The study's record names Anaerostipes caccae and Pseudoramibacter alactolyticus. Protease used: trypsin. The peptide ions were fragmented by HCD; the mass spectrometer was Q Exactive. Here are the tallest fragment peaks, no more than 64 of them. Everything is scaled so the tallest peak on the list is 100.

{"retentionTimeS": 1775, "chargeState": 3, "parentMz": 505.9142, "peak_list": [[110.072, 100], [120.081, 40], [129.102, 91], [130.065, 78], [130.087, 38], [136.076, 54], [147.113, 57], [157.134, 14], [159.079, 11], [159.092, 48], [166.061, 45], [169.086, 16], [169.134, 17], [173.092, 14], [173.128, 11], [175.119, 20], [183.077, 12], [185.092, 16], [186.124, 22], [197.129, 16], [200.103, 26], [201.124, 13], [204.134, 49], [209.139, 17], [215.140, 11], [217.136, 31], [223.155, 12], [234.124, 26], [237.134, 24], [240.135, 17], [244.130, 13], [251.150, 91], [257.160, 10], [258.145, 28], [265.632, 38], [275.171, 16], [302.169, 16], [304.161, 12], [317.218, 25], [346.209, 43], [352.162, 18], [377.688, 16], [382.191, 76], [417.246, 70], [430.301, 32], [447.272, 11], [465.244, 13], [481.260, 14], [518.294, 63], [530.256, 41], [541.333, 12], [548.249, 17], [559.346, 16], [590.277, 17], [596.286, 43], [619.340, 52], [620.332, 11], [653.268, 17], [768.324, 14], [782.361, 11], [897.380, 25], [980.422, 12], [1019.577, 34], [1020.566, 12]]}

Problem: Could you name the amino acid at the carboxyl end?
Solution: Lysine, symbol K.

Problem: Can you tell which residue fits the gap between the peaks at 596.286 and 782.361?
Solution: A gap of 186.075 fits tryptophan (W), residue mass 186.079.

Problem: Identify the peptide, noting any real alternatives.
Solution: MLHVDWDTTAAQK
Confidence: almost certain, 99%

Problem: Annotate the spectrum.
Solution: 110.072: imm. H | 129.102: y1-H2O | 130.087: y1-NH3 | 147.113: y1 | 159.092: imm. W | 217.136: a2 | 244.130: internal TAA | 257.160: y2-H2O | 258.145: y2-NH3 | 275.171: y2 | 346.209: y3 | 352.162: internal HVD | 382.191: b3 | 417.246: y4 | 465.244: internal LHVD | 481.260: b4 | 518.294: y5 | 596.286: b5 | 619.340: y6 | 782.361: b6 | 980.422: b8-H2O

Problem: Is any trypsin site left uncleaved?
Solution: It has none.

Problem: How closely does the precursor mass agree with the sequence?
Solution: Calculation gives m/z 505.9135, hence an error of +1.3 ppm.